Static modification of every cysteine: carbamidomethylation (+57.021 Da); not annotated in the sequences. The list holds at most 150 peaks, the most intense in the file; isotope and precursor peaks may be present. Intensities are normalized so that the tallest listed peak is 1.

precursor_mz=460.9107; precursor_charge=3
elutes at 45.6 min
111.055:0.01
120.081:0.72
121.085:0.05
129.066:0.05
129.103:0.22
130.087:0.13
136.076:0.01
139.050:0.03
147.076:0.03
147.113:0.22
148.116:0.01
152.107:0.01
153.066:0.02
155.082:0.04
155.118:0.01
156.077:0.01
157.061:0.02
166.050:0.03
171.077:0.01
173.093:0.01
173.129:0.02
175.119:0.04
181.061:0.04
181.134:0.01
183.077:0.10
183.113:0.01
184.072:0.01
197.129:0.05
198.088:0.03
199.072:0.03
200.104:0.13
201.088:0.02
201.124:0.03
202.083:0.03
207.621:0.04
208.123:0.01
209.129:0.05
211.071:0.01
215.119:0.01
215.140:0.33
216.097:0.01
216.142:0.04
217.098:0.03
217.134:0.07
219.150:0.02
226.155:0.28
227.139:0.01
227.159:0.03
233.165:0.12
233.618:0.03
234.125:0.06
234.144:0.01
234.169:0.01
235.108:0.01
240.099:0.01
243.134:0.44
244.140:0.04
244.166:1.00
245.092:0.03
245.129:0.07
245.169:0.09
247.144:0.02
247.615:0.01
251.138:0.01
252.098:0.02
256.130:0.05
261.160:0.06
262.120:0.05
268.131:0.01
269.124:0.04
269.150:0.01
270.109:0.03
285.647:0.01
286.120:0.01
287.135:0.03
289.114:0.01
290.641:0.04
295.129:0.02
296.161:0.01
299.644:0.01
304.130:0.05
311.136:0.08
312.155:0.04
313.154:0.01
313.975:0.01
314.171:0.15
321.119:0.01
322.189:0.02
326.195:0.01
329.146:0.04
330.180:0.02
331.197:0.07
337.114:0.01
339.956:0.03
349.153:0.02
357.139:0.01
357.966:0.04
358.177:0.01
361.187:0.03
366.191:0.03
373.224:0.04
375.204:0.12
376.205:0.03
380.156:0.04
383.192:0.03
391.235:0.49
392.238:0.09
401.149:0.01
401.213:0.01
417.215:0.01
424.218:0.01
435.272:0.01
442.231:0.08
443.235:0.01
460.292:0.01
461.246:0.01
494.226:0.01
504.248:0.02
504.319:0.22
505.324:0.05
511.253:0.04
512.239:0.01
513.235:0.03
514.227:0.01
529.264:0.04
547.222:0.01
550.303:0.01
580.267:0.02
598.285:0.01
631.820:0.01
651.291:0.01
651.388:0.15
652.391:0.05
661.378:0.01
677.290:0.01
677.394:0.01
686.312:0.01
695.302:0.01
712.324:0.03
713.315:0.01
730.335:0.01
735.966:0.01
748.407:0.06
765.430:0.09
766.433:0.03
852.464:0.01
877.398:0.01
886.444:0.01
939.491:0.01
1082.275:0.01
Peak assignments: y_1 = 147.113, y_2 = 244.166, y_3 = 391.235, y_4 = 504.319, y_5 = 651.388, y_5²⁺ = 326.195, y_6 = 765.430, y_7 = 852.464, y_8 = 939.491, b_2 = 243.134, b_3 = 314.171, b_4 = 442.231, b_5 = 529.264, b_7 = 730.335, b_8 = 877.398, y_1-H2O = 129.103, y_1-NH3 = 130.087, y_2-H2O = 226.155, y_2-NH3 = 227.139, y_3-H2O = 373.224, y_6-NH3 = 748.407, b_3-H2O = 296.161, b_4-H2O = 424.218, b_5-H2O = 511.253, b_5-NH3 = 512.239, b_6-H2O = 598.285, b_7-H2O = 712.324, b_7-NH3 = 713.315, a_2 = 215.140, internal EA-CO = 173.093, internal EA-H2O = 183.077, internal SN-H2O = 184.072, internal QS-H2O = 198.088, internal AQ = 200.104, internal EA = 201.088, internal SN = 202.083, internal QS = 216.097, internal FP-CO = 217.134, internal FL-CO = 233.165, internal NF-CO = 234.125, internal FP = 245.129, internal FL = 261.160, internal NF = 262.120, internal AQS-H2O = 269.124, internal AQS = 287.135, internal SSN = 289.114, internal EAQ-H2O = 311.136, internal EAQ = 329.146, internal SNF = 349.153, internal NFL = 375.204, imm F = 120.081, imm F iso1 = 121.085, y_1 iso1 = 148.116, a_2 iso1 = 216.142, y_2-H2O iso1 = 227.159, b_2 iso1 = 244.140, y_2 iso1 = 245.169, internal NFL iso1 = 376.205, y_3 iso1 = 392.238, b_4 iso1 = 443.235, y_4 iso1 = 505.324, y_5 iso1 = 652.391, y_6 iso1 = 766.433
Rank 1: LEAQSSNFLFPK, 99%
Modified residues: none
Elemental formula: C64H97N15O19
Theoretical neutral mass: 1379.7085 Da
Precursor mass error: +1.3 ppm
Explained intensity: 79%
Bond coverage: 10 of 11
From protein: Pro-interleukin-16 (IL16, Q14005)
Residues the ladder does not order: L1-E2

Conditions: The sample was obtained from Homo sapiens. The protein sample was treated with trypsin for digestion. Fragmentation method: HCD.